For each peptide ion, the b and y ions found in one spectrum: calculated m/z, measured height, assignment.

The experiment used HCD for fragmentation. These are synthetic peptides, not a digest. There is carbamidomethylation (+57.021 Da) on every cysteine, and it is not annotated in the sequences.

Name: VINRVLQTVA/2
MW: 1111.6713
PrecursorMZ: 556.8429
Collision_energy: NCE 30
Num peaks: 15
189.1234 32 y2
213.1598 34 b2
290.1711 8 y3
327.2027 3 b3
348.2318 4 b6(2+)
412.2610 25 b7(2+)
418.2296 5 y4
462.7849 49 b8(2+)
483.3038 13 b4
582.3722 26 b5
695.4563 57 b6
823.5148 65 b7
900.5261 20 y8
924.5625 100 b8
1013.6102 3 y9

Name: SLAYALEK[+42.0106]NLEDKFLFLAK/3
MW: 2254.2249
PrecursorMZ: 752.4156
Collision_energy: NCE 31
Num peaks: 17
147.1128 24 y1
201.1234 100 b2
218.1499 24 y2
272.1605 43 b3
331.2340 8 y3
591.3865 7 y5
754.4296 23 y12(2+)
818.9509 35 y13(2+)
875.4929 62 y14(2+)
911.0115 73 y15(2+)
981.5768 8 y8
992.5432 56 y16(2+)
1028.0616 66 y17(2+)
1110.6194 15 y9
1223.7035 7 y10
1337.7463 22 y11
1507.8519 5 y12

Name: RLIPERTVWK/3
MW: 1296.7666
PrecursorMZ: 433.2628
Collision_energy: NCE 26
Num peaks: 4
147.1128 20 y1
383.2765 7 b3
483.2982 53 b8(2+)
576.3378 100 b9(2+)

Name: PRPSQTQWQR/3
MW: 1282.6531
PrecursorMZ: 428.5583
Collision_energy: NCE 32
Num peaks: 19
175.1190 35 y1
219.6266 3 b4(2+)
245.1321 2 y3(2+)
254.1611 58 b2
283.6559 12 b5(2+)
303.1775 30 y2
334.1797 10 b6(2+)
398.2090 2 b7(2+)
438.2459 20 b4
489.2568 100 y3
515.7569 1 y8(2+)
566.3045 37 b5
593.8074 7 y9(2+)
617.3154 34 y4
667.3522 10 b6
718.3631 23 y5
795.4108 6 b7
846.4217 1 y6
933.4537 2 y7

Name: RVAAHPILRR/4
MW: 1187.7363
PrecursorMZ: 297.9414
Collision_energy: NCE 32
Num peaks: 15
175.1190 77 y1
218.8185 3 y5(3+)
222.6557 6 y3(2+)
256.1768 21 b2
279.1977 22 y4(2+)
327.2139 60 b3
327.7241 98 y5(2+)
331.2201 3 y2
396.2536 3 y6(2+)
398.2510 100 b4
444.3041 15 y3
467.2907 2 y8(2+)
535.3099 6 b5
557.3882 12 y4
654.4410 6 y5

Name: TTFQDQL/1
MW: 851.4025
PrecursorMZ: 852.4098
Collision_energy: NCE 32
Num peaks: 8
203.1026 100 b2
260.1605 50 y2
350.1711 41 b3
375.1874 34 y3
478.2296 61 b4
503.2460 34 y4
593.2566 89 b5
650.3144 23 y5

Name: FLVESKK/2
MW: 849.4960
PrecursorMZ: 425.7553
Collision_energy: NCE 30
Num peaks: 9
147.1128 20 y1
261.1598 28 b2
275.2078 8 y2
295.6790 4 y5(2+)
352.2211 3 y6(2+)
362.2398 19 y3
491.2824 22 y4
590.3508 100 y5
703.4349 25 y6

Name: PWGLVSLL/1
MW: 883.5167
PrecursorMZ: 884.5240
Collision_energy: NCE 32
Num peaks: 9
245.1860 4 y2
284.1393 40 b2
332.2180 3 y3
341.1608 100 b3
431.2864 2 y4
454.2449 88 b4
553.3133 29 b5
640.3453 14 b6
753.4294 6 b7